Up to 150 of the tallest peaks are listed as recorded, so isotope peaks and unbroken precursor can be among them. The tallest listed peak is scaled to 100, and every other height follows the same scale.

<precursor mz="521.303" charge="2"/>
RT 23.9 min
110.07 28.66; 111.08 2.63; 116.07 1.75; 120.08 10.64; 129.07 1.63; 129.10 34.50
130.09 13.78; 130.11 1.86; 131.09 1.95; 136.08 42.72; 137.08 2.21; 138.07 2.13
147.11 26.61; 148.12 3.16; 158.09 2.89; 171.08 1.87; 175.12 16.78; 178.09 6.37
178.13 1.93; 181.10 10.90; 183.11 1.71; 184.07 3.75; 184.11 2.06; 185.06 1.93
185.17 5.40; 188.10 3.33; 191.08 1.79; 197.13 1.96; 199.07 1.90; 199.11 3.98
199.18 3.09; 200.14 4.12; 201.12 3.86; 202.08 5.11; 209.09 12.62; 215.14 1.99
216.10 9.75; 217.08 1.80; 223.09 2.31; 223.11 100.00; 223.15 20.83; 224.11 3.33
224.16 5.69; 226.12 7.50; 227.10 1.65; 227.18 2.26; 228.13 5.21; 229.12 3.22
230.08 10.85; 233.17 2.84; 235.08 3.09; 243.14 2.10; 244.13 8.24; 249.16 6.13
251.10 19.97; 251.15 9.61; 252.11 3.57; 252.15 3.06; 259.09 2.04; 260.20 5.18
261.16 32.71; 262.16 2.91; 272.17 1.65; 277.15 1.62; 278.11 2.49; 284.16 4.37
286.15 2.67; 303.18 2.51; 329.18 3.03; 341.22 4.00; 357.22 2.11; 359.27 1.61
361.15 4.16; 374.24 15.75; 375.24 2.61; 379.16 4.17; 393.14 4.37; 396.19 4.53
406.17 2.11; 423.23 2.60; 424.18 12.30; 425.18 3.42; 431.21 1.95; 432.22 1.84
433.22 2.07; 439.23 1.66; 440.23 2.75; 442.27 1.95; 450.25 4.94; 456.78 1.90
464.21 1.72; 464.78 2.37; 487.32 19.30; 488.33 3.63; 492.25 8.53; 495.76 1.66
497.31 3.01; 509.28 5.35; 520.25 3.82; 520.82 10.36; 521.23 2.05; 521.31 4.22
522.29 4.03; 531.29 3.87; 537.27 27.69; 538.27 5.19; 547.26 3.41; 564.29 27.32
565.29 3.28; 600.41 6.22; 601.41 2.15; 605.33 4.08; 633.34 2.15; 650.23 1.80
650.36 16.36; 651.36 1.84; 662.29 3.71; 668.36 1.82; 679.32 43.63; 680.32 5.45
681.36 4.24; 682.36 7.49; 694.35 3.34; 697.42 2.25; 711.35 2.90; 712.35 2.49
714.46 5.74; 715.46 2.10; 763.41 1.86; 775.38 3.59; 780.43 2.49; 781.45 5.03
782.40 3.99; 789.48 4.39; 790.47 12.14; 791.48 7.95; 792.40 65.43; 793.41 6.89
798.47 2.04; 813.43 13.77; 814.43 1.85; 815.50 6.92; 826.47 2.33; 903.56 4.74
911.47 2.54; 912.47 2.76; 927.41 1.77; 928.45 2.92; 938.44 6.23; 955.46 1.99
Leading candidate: EPTNILINK
Chance of being right: 99%
Calculated mass: 1040.5866 Da
Share of listed intensity explained: 26%
Fragment annotation: 147.11: y1, 261.16: y2, 374.24: y3, 487.32: y4, 600.41: y5, 714.46: y6, 815.50: y7, 456.78: y8++, 227.10: b2, 668.36: b6, 781.45: b7, 129.10: y1-H2O, 130.09: y1-NH3, 243.14: y2-H2O, 244.13: y2-NH3, 357.22: y3-NH3, 697.42: y6-NH3, 798.47: y7-NH3, 209.09: b2-H2O, 424.18: b4-H2O, 537.27: b5-H2O, 199.11: a2, 329.18: internal-TNI, 341.22: internal-NIL, 442.27: internal-TNIL, 130.11: y1-H2O isotope, 131.09: y1-NH3 isotope, 148.12: y1 isotope, 262.16: y2 isotope, 375.24: y3 isotope, 488.33: y4 isotope, 601.41: y5 isotope, 715.46: y6 isotope

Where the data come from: The enzyme used for digestion was trypsin. Fragmentation was done with HCD.